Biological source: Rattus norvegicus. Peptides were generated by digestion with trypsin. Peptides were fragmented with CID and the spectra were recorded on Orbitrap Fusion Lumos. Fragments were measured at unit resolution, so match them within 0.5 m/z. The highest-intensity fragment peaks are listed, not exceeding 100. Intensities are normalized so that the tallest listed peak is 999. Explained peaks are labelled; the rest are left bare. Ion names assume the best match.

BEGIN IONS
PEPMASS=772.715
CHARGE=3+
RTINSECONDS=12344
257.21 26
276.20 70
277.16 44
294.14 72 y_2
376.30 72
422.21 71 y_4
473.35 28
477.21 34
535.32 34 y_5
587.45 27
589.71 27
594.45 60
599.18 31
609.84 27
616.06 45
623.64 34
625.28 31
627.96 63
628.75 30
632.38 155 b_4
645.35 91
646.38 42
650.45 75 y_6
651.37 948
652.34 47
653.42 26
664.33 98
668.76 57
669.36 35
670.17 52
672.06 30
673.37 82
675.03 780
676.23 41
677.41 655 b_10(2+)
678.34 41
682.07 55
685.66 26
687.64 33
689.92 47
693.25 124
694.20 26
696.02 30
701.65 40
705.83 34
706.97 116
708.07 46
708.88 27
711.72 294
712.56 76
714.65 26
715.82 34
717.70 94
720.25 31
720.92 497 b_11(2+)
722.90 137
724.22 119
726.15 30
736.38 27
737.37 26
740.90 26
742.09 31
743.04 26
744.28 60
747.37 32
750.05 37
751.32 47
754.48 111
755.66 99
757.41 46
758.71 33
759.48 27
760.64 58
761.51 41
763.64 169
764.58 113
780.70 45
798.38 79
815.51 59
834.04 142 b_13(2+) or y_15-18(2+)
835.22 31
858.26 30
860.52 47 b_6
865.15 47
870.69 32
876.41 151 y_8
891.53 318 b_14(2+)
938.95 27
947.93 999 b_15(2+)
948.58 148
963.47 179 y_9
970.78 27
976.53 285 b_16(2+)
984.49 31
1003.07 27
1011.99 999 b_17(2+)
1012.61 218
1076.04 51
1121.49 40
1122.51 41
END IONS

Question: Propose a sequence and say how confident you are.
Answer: (tmt)-GLTMLDHEQVSPEDLGAQF [0.99]